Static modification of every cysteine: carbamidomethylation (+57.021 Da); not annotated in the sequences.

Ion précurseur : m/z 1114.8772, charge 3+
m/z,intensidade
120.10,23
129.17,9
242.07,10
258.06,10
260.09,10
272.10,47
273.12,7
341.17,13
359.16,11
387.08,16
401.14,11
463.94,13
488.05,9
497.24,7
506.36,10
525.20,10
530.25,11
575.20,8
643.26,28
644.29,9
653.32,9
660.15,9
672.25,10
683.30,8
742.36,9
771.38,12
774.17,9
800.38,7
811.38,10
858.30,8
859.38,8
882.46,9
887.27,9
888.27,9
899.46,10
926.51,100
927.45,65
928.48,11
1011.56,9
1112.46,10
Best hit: TVKPGTVGAAEFVSPCETGDNIGEPSVLEEPR
Probability: 90%
Chemical formula: C143H228N38O52S
Calculated mass: 3341.6086 Da
Precursor mass error: +0.4 ppm
Share of listed intensity explained: 65%
Bonds covered: 12 of 31
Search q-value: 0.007
Precursor neutral mass: 3341.610 Da
Cleavage: one end was not made by the enzyme
Order taken from the database: T1-G5, T6-V7, G8-A9, F12-I22, G23-E24, P25-S26, P31-R32
Assigned peaks: 120.10 [immonium F] | 242.07 [b(5)^2+] | 272.10 [y(2)] | 401.14 [y(3)] | 463.94 [y(8)^2+] | 497.24 [b(11)-H2O^2+] | 506.36 [b(11)^2+] | 530.25 [y(4)] | 643.26 [y(5)] | 644.29 [y(5) 13C] | 683.30 [b(7)] | 742.36 [y(6)] | 811.38 [b(9)] | 882.46 [b(10)] | 926.51 [y(8)] | 927.45 [y(8) 13C] | 1011.56 [b(11)] | 1112.46 [y(10)]

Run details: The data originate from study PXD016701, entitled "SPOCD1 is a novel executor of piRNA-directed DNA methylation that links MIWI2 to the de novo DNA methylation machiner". Biological source: Mus musculus. Conditions of this sample: material: foetal testis; time: embryonic day 16.5; genotype: Spocd1 HA-tagged (Spocd1HA/+); treatment: benzonase; extract: anti-HA immunoprecipitation. Digest: trypsin. Instrument used: Orbitrap Fusion Lumos. Fragmentation used: HCD. Low-resolution MS/MS; allow 0.5 m/z on fragment masses.